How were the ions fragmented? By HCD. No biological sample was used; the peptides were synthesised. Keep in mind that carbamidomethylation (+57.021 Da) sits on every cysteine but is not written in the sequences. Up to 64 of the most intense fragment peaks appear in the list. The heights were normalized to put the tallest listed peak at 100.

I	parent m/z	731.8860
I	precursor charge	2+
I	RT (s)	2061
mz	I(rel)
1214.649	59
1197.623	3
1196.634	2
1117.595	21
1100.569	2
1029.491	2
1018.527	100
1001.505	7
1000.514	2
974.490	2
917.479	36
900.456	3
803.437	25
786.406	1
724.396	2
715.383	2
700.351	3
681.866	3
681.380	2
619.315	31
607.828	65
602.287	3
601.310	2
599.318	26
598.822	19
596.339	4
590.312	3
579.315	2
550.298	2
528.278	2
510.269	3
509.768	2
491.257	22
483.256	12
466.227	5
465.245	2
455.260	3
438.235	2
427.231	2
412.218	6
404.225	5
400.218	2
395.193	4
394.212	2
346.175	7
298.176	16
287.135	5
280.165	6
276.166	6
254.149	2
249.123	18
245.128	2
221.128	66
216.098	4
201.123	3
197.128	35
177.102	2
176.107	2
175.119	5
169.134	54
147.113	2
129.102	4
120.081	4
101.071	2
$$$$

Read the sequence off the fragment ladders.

Precursor m/z 731.8860, charge 2+, neutral mass 1461.757 Da.

The y ions, taken from the C-terminus, build up from water plus a proton (19.018):
y1 175.119: +156.101 = R
y2 276.166: +101.047 = T
y3 404.225: +128.059 = Q
y4 491.257: +87.032 = S
y5 619.315: +128.058 = Q
y7 803.437: +184.122 = a gap consistent with A + L/I
y8 917.479: +114.042 = N
y9 1018.527: +101.048 = T
y10 1117.595: +99.068 = V
y11 1214.649: +97.054 = P
Subtracting the last y ion from MH+: 248.12 = a gap consistent with F + T

Reading from the N-terminal end, the b series starts at a proton (1.007):
b2 249.123: +248.116 = a gap consistent with F + T
b3 346.175: +97.052 = P

That gives {248.116}PVTN{184.122}QSQTR; these steps do not settle the rest.

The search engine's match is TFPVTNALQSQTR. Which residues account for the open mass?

248.116 = TF (calculated 248.116)
184.122 = AL (calculated 184.121)
The whole peptide comes to 1461.758 Da, against 1461.757 measured.

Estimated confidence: almost certain
Fragment assignments: Imm-Q (101.071) | Imm-F (120.081) | internal PV-CO (169.134) | y1+ (175.119) | internal PV (197.128) | internal VT (201.123) | internal TN (216.098) | a2+ (221.128) | internal FP (245.128) | b2+ (249.123) | y2+ (276.166) | internal PVT-H2O (280.165) | internal TNA (287.135) | internal PVT (298.176) | b3+ (346.175) | internal TNAL (400.218) | y3+ (404.225) | internal PVTN (412.218) | b4-H2O+ (427.231) | internal PVTNA (483.256) | y4+ (491.257) | y9++ (509.768) | b5-H2O+ (528.278) | y10-H2O++ (550.298) | internal PVTNAL (596.339) | y11-H2O++ (598.822) | y11-NH3++ (599.318) | y5-H2O+ (601.310) | y5-NH3+ (602.287) | y11++ (607.828) | y5+ (619.315) | y7-NH3+ (786.406) | y7+ (803.437) | y8-NH3+ (900.456) | y8+ (917.479) | y9-H2O+ (1000.514) | y9-NH3+ (1001.505) | y9+ (1018.527) | y10-NH3+ (1100.569) | y10+ (1117.595) | y11-H2O+ (1196.634) | y11-NH3+ (1197.623) | y11+ (1214.649)